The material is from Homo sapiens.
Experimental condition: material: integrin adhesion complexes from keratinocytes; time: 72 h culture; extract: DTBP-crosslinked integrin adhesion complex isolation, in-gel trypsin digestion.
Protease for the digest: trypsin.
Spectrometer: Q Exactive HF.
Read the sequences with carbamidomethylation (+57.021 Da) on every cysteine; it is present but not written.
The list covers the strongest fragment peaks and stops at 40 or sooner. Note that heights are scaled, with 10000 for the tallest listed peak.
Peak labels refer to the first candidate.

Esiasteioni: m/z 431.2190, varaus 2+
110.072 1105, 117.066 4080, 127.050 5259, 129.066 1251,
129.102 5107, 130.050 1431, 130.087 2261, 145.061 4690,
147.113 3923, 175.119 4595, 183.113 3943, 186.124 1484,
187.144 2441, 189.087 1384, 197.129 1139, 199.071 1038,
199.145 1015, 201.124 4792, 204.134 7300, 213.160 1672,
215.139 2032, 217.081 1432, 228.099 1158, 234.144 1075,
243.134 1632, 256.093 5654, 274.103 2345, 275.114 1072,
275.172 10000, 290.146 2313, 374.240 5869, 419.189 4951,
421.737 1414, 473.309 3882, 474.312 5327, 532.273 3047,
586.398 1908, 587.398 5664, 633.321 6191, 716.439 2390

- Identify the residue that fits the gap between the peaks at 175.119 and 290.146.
  Observed difference: 115.027. Matching residue: aspartate (D). Residue mass: 115.027.

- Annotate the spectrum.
  y_1 175.119
y_2 290.146
y_3 419.189
y_4 532.273
y_5 633.321
a_2 201.124

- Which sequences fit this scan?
  EVTLEDR, very high

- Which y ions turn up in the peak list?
  y1, y2, y3, y4 and y5.